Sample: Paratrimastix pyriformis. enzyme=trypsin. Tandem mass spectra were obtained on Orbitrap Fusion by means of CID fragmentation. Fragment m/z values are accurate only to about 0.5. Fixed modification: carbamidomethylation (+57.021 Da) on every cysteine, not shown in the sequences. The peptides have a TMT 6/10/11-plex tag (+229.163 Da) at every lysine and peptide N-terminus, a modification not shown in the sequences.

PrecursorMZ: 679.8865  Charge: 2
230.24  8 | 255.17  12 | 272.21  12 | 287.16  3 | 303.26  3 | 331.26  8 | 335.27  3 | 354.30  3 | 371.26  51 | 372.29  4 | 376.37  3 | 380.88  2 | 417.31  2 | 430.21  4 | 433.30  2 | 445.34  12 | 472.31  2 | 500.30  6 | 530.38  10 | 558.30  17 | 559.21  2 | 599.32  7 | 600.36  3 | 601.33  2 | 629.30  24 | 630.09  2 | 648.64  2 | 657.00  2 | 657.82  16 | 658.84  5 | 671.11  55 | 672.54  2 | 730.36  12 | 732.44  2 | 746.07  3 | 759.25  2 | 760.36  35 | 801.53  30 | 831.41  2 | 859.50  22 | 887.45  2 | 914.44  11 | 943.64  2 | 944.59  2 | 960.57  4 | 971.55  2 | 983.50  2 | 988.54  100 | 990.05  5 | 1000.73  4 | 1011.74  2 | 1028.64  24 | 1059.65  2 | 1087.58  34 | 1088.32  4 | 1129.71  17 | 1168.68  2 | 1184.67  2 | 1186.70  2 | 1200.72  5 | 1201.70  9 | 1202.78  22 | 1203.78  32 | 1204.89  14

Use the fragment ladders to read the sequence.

The precursor ion at m/z 679.8865 carries charge 2+, so its neutral mass is 1357.758 Da.

Here is the y series, read from the C-terminus and starting from water plus a proton (19.018):
y2 272.21: +253.19 = tentatively P + R, order unknown
y3 371.26: +99.05 = V
y4 500.30: +129.04 = E
y5 599.32: +99.02 = V
y6 730.36: +131.04 = M
y7 801.53: +71.17 = A
y8 914.44: +112.91 = L/I
y9 1028.64: +114.20 = N
From the final y ion to the whole peptide (MH+): 330.13 = T with the terminal +229.16

The b-ion series, read from the N-terminus, with a start of 1.007 (one proton):
b1 331.26: +330.25 = T with the terminal +229.16
b2 445.34: +114.08 = N
b3 558.30: +112.96 = L/I
b4 629.30: +71.00 = A
b5 760.36: +131.06 = M
b6 859.50: +99.14 = V
b7 988.54: +129.04 = E
b8 1087.58: +99.04 = V
b9 1184.67: +97.09 = P
Gap from the last b ion to MH+ - H2O: 156.09 = R

For the matched peptide, TNLAMVEVPR, the calculated mass is 1357.759 Da. The ladders do not distinguish L from I.

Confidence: firm, 99%
Peak identities:
* 255.17 = y2-NH3+
* 272.21 = y2+
* 303.26 = a1+
* 331.26 = b1+
* 354.30 = y3-NH3+
* 371.26 = y3+
* 372.29 = y3+ iso1
* 417.31 = a2+
* 445.34 = b2+
* 500.30 = y4+
* 530.38 = a3+
* 558.30 = b3+
* 559.21 = b3+ iso1
* 599.32 = y5+
* 600.36 = y5+ iso1
* 629.30 = b4+
* 671.11 = prec-H2O++
* 730.36 = y6+
* 760.36 = b5+
* 801.53 = y7+
* 859.50 = b6+
* 914.44 = y8+
* 960.57 = a7+
* 971.55 = b7-NH3+
* 988.54 = b7+
* 1028.64 = y9+
* 1087.58 = b8+
* 1184.67 = b9+